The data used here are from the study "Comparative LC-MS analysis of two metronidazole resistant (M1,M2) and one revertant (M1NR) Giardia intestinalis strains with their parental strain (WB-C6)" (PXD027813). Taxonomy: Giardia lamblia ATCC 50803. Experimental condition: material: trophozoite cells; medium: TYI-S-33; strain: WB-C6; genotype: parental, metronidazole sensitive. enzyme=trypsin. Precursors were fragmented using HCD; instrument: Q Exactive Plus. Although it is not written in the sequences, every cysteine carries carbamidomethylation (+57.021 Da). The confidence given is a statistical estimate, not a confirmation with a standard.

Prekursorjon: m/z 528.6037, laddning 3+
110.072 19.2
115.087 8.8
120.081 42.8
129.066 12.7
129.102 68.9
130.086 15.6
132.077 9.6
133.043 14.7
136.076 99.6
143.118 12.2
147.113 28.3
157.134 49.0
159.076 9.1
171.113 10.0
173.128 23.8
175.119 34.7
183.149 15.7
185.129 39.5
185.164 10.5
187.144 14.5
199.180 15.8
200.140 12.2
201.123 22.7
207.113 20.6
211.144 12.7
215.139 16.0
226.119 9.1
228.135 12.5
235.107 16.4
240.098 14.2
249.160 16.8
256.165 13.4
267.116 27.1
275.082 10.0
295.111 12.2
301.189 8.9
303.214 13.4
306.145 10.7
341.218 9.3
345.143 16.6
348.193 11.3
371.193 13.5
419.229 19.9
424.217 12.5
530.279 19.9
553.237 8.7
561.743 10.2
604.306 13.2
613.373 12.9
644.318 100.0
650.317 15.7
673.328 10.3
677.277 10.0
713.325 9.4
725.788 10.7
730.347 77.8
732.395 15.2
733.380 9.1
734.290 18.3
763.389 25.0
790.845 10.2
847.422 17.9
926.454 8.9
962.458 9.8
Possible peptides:
- MRLENPLGGSGGNGPK	very high, 99%
Formula: C65H110N22O22S; Calculated monoisotopic mass: 1582.7886 Da; Error: +0.4 ppm; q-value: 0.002; From protein: Ankyrin repeat protein 1 (GL50803_0014859, A8B5K6); Protein positions: 578-593; Taxon: Giardia intestinalis; Residues the ladder does not order: M1-L3, G9-N13, G14-P15
Marked peaks:
y1	147.11
y3	301.19
y8	673.33
y9	730.35
b3^2	201.12
b4	530.28
b5	644.32
b6^2	371.19
y1-H2O	129.10
y1-NH3	130.09
y9-NH3	713.33
int(LGG)	228.14